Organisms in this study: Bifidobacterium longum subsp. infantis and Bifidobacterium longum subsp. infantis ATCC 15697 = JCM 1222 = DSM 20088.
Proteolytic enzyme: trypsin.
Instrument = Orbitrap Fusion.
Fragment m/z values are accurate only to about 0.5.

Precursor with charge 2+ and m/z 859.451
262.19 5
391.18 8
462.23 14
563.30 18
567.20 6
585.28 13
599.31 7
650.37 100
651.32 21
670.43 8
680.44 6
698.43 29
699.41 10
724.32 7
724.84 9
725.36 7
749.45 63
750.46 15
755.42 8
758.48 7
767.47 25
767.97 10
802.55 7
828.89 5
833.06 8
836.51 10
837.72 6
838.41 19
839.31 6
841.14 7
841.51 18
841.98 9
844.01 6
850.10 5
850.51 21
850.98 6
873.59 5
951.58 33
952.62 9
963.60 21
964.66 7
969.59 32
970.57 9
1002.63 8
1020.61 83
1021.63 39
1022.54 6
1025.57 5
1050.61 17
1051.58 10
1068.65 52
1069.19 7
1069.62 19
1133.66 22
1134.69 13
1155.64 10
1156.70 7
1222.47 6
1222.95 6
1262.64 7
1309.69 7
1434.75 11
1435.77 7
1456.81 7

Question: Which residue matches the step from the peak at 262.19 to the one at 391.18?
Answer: Between the peaks lies a gap of 128.99, matching glutamate (E), for which the residue mass is 129.04.

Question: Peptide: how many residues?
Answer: A total of 17 residues.

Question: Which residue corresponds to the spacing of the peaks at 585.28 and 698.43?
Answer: Observed difference: 113.15. Matching residue: leucine or isoleucine (L/I). Residue mass: 113.08.

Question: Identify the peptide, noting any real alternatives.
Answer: ALVGDEIGTLVSTAESR
Match confidence: firm

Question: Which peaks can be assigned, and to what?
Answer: 262.19 y2; 391.18 y3; 462.23 y4; 563.30 y5; 650.37 y6; 749.45 y7; 963.60 y9; 1020.61 y10; 1133.66 y11; 1262.64 y12; 1434.75 y14; 767.47 y15++; 585.28 b6; 698.43 b7; 755.42 b8; 969.59 b10; 1068.65 b11; 1155.64 b12; 1456.81 b15; 1002.63 y10-H2O; 758.48 y15-H2O++; 680.44 b7-H2O; 838.41 b9-H2O; 951.58 b10-H2O; 1050.61 b11-H2O; 1309.69 b14-H2O; 670.43 a7; 850.51 parent-H2O++; 651.32 y6 isotope; 699.41 b7 isotope; 750.46 y7 isotope; 839.31 b9-H2O isotope; 952.62 b10-H2O isotope; 964.66 y9 isotope; 970.57 b10 isotope; 1021.63 y10 isotope; 1051.58 b11-H2O isotope; 1134.69 y11 isotope; 1156.70 b12 isotope; 1435.77 y14 isotope

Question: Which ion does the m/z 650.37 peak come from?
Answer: What appears at m/z 650.37 is y6, namely the last 6 residues (STAESR), charge 1+.

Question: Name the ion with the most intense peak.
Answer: m/z 650.37 represents y6, namely the last 6 residues (STAESR), charge 1+.

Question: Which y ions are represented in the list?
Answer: y2, y3, y4, y5, y6, y7, y9, y10, y11, y12, y14 and y15.